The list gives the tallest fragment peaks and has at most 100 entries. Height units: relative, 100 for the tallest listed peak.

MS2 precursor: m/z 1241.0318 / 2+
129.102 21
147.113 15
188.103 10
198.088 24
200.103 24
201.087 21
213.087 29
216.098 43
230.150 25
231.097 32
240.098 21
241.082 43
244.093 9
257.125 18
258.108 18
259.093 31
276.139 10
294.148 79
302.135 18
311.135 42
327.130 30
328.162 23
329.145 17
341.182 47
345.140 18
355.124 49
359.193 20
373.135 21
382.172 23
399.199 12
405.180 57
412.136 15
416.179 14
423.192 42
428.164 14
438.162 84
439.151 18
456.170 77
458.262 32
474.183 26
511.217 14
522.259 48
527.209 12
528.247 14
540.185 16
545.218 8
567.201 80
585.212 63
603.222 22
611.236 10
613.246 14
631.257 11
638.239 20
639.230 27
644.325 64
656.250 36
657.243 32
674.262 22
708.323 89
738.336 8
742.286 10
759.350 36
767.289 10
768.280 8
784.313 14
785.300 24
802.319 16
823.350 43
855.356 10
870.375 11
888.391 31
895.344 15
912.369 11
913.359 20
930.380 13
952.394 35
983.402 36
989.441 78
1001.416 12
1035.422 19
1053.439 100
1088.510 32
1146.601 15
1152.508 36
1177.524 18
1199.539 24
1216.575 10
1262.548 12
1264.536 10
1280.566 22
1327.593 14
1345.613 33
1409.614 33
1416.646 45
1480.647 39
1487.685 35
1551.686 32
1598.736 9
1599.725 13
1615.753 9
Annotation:
y1 147.11
y2 294.15
y3 423.19
y4 522.26
y6 708.32
y7 823.35
y8 952.39
y9 1053.44
y10 1152.51
y11 1280.57
y12 1409.61
y13 1480.65
y14 1551.69
b2 259.09
b3 373.14
b4 474.18
b5 603.22
b6 674.26
b7 802.32
b8 930.38
b9 1001.42
y1-H2O 129.10
y2-CH4SO 230.15
y2-H2O 276.14
y3-CH4SO 359.19
y3-H2O 405.18
y4-CH4SO 458.26
y6-CH4SO 644.33
y7-CH4SO 759.35
y8-CH4SO 888.39
y9-CH4SO 989.44
y9-H2O 1035.42
y10-CH4SO 1088.51
y11-CH4SO 1216.58
y11-H2O 1262.55
y12-CH4SO 1345.61
y13-CH4SO 1416.65
y14-CH4SO 1487.69
y15-CH4SO 1615.75
b2-H2O 241.08
b3-H2O 355.12
b4-H2O 456.17
b5-H2O 585.21
b6-H2O 656.25
b7-H2O 784.31
b7-NH3 785.30
b8-H2O 912.37
b8-NH3 913.36
b9-H2O 983.40
a2 231.10
a3 345.14
int NT-CO 188.10
int NT-H2O 198.09
int AQ 200.10
int EA 201.09
int NT 216.10
int EQ-H2O 240.10
int EN 244.09
int QQ 257.13
int EQ 258.11
int TEA 302.14
int EAQ-H2O 311.14
int AQQ 328.16
int EAQ 329.15
int AQQA 399.20
int NTEA 416.18
ID: EENTEAQQAAEQVTEN[+0.9840]GEVEM[+15.9949]K
Chance of being right: 99%
Modified residues: deamidation on N16 and oxidation on M21; Theoretical neutral mass: 2480.0497 Da; Precursor mass error: -0.3 ppm; Explained intensity: 75%; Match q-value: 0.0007; Order taken from the database: G17-E18

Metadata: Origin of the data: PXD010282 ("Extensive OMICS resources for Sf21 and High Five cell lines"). Species listed for the study: Spodoptera frugiperda and Trichoplusia ni. Sample details: strain: Sf21; material: cells; extract: tryptic peptides, high pH reversed-phase prefractionated; method: MaxQuant Andromeda peak list, HCD FTMS. Digest: trypsin. Fragment m/z values are singly charged equivalents where a charge could be assigned, and as recorded otherwise.